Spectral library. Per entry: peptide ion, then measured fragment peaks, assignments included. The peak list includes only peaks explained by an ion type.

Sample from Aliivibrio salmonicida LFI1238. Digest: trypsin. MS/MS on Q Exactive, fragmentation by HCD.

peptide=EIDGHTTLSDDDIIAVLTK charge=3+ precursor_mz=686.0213
[143.118,9.6] int. AV-CO
[147.113,22.0] y1
[157.134,7.2] int. IA-CO
[171.113,9.9] int. AV
[173.129,5.2] int. LS-CO
[175.071,4.3] int. SD-CO
[183.113,4.4] int. LS-H2O
[185.056,7.4] int. SD-H2O
[185.128,19.6] int. IA
[185.165,4.7] int. VL-CO
[195.088,5.4] int. GH
[199.180,10.3] int. II-CO
[201.123,17.8] int. LS
[203.066,21.7] int. SD
[213.159,4.6] int. VL
[215.139,55.2] a2
[225.123,7.7] b2-H2O
[227.175,4.9] int. II
[229.118,7.6] int. ID
[230.150,12.2] y2-H2O
[231.061,14.5] int. DD
[243.134,5.7] b2
[248.160,57.7] y2
[284.197,35.9] int. IAV
[296.136,4.3] int. GHT
[298.212,6.3] int. IIA
[310.114,6.8] int. DGH
[318.093,15.6] int. SDD
[342.201,5.0] int. DII
[343.234,5.6] y3-H2O
[344.146,5.0] int. DDI
[346.088,17.2] int. DDD
[361.244,50.6] y3
[385.244,10.7] int. AVLT
[397.280,8.9] int. IIAV
[411.162,5.0] int. DGHT
[413.238,6.3] int. DIIA
[433.120,20.0] int. SDDD
[460.313,29.4] y4
[524.247,6.1] a5
[531.350,71.9] y5
[534.231,18.1] b5-H2O
[552.241,7.0] b5
[625.294,4.2] a6
[635.278,16.8] b6-H2O
[644.434,100.0] y6
[653.288,6.4] b6
[736.325,27.4] b7-H2O
[754.336,7.8] b7
[757.516,16.3] y7
[849.410,20.5] b8-H2O
[867.421,8.1] b8
[872.545,11.7] y8
[936.441,7.0] b9-H2O
[987.572,7.0] y9
[1051.467,6.7] b10-H2O
[1102.598,4.8] y10
[1189.625,7.0] y11
[1281.522,33.3] b12-H2O
[1299.534,25.6] b12
[1394.606,6.4] b13-H2O
[1412.619,5.9] b13
Posterior probability: 0.99

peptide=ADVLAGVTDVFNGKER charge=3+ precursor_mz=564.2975
[120.081,18.4] imm(F)
[129.066,3.8] int. AG
[129.102,42.4] int. GV-CO
[157.097,20.0] int. GV
[157.133,13.5] int. LA-CO
[159.076,16.0] a2
[173.128,5.2] int. VT-CO
[175.119,23.8] y1
[183.113,10.7] int. VT-H2O
[185.128,20.9] int. LA
[185.165,30.8] int. VL-CO
[187.071,36.7] b2
[187.108,15.1] int. DV-CO
[189.087,2.8] int. TD-CO
[201.123,10.2] int. VT
[213.160,19.7] int. VL
[215.102,11.3] int. DV
[217.082,18.6] int. TD
[228.134,16.0] int. AGV
[242.150,23.2] int. LAG
[258.145,24.3] a3
[268.129,2.6] b3-H2O
[284.197,3.3] int. VLA
[286.139,80.7] b3
[298.140,5.4] int. VTD-H2O
[304.161,10.8] y2
[316.150,16.0] int. VTD
[328.186,7.4] int. DVL
[329.181,14.7] int. AGVT
[341.219,6.4] int. VLAG
[371.228,5.8] a4
[373.171,12.6] int. GVTD
[375.698,8.2] y6++
[399.224,10.7] b4
[425.233,16.1] y7++
[432.256,3.8] y3
[442.266,4.8] a5
[470.262,3.1] b5
[482.746,8.5] y8++
[489.278,24.2] y4
[524.265,4.3] y9-H2O++
[524.763,4.5] y9-H2O++ isotope
[533.270,46.4] y9++
[582.804,8.1] y10++
[586.294,7.3] y5-NH3
[602.309,6.1] y11-H2O++
[603.320,44.0] y5
[611.314,33.0] y11++
[637.828,4.8] y12-H2O++
[646.833,34.7] y12++
[703.375,11.6] y13++
[733.362,12.0] y6-NH3
[750.388,100.0] y6
[832.429,4.9] y7-NH3
[849.457,47.3] y7
[947.458,5.4] y8-NH3
[964.484,49.7] y8
[1047.520,4.0] y9-H2O
[1048.509,6.8] y9-NH3
[1065.532,74.2] y9
[1221.623,10.1] y11
[1292.667,3.6] y12
Posterior probability: 0.99

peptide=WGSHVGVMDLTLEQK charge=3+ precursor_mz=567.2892
[129.102,100.0] y1-H2O
[130.086,30.7] y1-NH3
[147.113,52.5] y1
[159.092,64.8] imm(W)
[257.161,29.0] y2-H2O
[258.145,54.9] y2-NH3
[275.171,34.8] y2
[282.120,27.8] int. GSH
[312.155,13.7] int. DLT-H2O
[330.165,10.1] int. DLT
[344.181,11.2] int. TLE
[371.192,11.2] int. LEQ
[381.188,14.7] int. GSHV
[386.203,49.3] y3-H2O
[404.214,19.2] y3
[468.199,12.2] b4
[517.299,49.0] y4
[618.346,73.7] y5
[624.288,16.0] b6
[695.366,11.3] a7
[723.357,26.8] b7
[731.437,18.9] y6
[846.456,35.4] y7
[969.423,27.0] b9
[977.498,13.7] y8
[1133.587,9.9] y10
Posterior probability: 0.99

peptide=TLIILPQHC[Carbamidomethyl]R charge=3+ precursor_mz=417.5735
[101.071,19.7] imm(Q)
[110.072,26.5] imm(H)
[112.087,5.6] imm(R-NH3)
[157.108,2.5] y1-H2O
[158.092,4.3] y1-NH3
[175.119,25.1] y1
[187.144,100.0] a2
[197.128,2.8] b2-H2O
[215.139,18.9] b2
[335.149,4.2] y2
[349.163,34.6] y5++
[405.705,9.7] y6++
[462.246,1.9] y7++
[472.208,10.3] y3
[600.265,6.0] y4
[680.292,2.2] y5-NH3
[697.319,35.8] y5
[810.404,7.8] y6
Posterior probability: 0.99